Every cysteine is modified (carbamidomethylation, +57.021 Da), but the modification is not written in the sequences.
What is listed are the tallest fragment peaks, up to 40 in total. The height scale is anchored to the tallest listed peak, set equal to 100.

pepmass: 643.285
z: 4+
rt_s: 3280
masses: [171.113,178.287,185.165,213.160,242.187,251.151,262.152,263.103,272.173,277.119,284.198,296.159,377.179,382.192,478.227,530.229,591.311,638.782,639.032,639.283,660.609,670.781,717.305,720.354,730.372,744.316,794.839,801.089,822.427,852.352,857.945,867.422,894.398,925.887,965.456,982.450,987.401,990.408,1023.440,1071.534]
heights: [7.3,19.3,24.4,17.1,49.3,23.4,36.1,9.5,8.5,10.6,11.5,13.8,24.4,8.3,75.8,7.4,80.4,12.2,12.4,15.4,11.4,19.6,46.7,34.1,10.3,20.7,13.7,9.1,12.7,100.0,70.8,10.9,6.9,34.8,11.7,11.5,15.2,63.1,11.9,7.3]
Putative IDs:
1. LHMGYDPHTCQFTDFELTDSR (confidence 99%)
PTMs: only the fixed ones
Intensity explained: 70%
Cleavages seen: 12 of 20
Source protein: Putative transposase InsL for insertion sequence element IS186A (insL1, P0CF91)
Neutral mass: 2569.111 Da
Ions assigned: {"b2": 251.151, "y2": 262.152, "internal DF": 263.103, "internal FE": 277.119, "y5 2+": 296.159, "y3": 377.179, "b3": 382.192, "y4": 478.227, "b13 3+": 530.229, "y5": 591.311, "parent-H2O 4+": 638.782, "parent-NH3 4+": 639.032, "parent-NH3 4+ 13C": 639.283, "b16 3+": 660.609, "b11 2+": 670.781, "b6": 717.305, "y6": 720.354, "b12 2+": 744.316, "b13 2+": 794.839, "b14 2+": 852.352, "y7": 867.422, "b15 2+": 925.887, "y8": 982.450, "b16 2+": 990.408}

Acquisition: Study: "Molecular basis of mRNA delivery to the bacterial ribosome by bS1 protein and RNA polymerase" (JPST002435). organism=Escherichia coli. Recorded for this sample: fraction: peptide SEC fraction 8. Peptides were produced with trypsin as the protease. Measured on Orbitrap Fusion Lumos (HCD).